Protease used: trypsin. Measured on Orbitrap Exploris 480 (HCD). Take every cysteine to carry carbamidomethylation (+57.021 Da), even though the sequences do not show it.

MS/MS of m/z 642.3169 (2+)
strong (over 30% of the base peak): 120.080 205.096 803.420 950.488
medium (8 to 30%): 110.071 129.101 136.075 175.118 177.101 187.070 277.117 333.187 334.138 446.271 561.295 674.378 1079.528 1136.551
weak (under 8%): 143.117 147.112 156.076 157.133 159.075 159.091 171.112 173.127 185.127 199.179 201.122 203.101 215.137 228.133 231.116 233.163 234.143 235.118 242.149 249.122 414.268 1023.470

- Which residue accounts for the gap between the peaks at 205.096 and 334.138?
  It works out to 129.042, which fits glutamate (E) (residue mass 129.043).

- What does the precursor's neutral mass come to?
  Neutral mass = 2 × (m/z − 1.00728) = 1282.619 Da.

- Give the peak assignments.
  y1+ +R = 175.118, y3+ +GT = 333.187, y4+ +L = 446.271, y5+ +D = 561.295, y6+ +L = 674.378, y7+ +E = 803.420, y8+ +F = 950.488, y9+ +E = 1079.528, y10+ +G = 1136.551, b2+ +FG = 205.096, b3+ +E = 334.138, a2+ = 177.101, int LG-CO = 143.117, int GT = 159.075, int LG = 171.112, int GE = 187.070, int EF-CO = 249.122, int EF = 277.117, imm F = 120.080

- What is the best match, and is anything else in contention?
  FGEFELDLGTR [99%]